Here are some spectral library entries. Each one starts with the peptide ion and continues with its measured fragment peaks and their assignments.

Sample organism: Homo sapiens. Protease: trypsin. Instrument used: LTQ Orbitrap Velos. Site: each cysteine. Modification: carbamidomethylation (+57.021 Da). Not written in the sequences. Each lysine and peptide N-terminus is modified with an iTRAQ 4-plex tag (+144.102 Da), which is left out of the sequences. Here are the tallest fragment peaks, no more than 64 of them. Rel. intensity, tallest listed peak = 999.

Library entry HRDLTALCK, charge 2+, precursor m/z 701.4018
110.070 151 <immonium H>
145.106 323 <tag ion>
159.090 67
163.117 142
175.117 75
179.063 45
228.180 117
246.191 83
267.106 35
273.165 96
291.212 999 <y1+>
301.196 95
383.189 44
388.191 82
391.700 59
396.244 46
405.697 86
438.265 56 <b2+>
444.527 154
444.590 92
445.754 129
451.241 324 <y2+>
456.275 40
460.263 59
477.289 439
502.268 86
506.788 60
527.266 44
536.265 145 <b3-NH3+>
544.289 66
553.290 96 <b3+>
563.407 44
564.325 83 <y3+>
590.371 99
613.300 45
635.362 69 <y4+>
645.333 60
649.344 57 <b4-NH3+>
656.304 113
673.329 54
691.865 40
692.878 49 <precursor-NH3++>
727.433 47
732.379 51
736.406 62 <y5+>
740.375 40
765.365 41
782.394 89
793.360 100
794.351 43
803.420 39
810.374 73
821.427 45 <b6-NH3+>
838.456 72 <b6+>
849.491 53 <y6+>
868.462 36
895.474 98
923.564 46
964.513 38 <y7+>
1127.564 37
1129.575 53
1240.641 42
1255.650 139
1257.670 174
How sure: firm, 99%

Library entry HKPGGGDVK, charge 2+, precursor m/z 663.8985
104.110 28
143.108 24
145.106 352 <tag ion>
155.080 21 <internal-PG>
179.063 132
181.067 72
182.071 79
208.462 22
228.181 233
231.258 20
246.193 57
269.121 34 <internal-PGGG>
282.165 55 <b1+>
289.212 27
291.213 825 <y1+>
299.188 20
301.197 305
338.143 79
352.225 24
366.139 41
370.251 49 <internal-KP>
377.004 19
384.148 154 <internal-PGGGD>
388.279 44
389.279 47
393.233 63
405.253 21
410.260 72
442.928 26
443.263 36
451.254 24
455.221 31
469.248 46 <b7++>
483.212 26 <internal-PGGGDV>
492.471 21
501.227 28
505.303 35 <y3+>
523.314 104 <y8++>
526.366 74 <a2+>
553.374 22
554.362 208 <b2+>
562.325 32 <y4+>
567.807 21
603.820 22
619.347 89 <y5+>
629.316 69
641.322 21
656.343 181
676.371 154 <y6+>
686.360 27
737.330 20
755.410 100 <y7-H2O+>
771.420 40
773.421 999 <y7+>
784.989 19
793.397 45
816.379 26
825.126 19
883.517 21
901.517 50
902.509 29
937.500 96 <b7+>
1046.622 22
1182.684 47
How sure: firm, 99%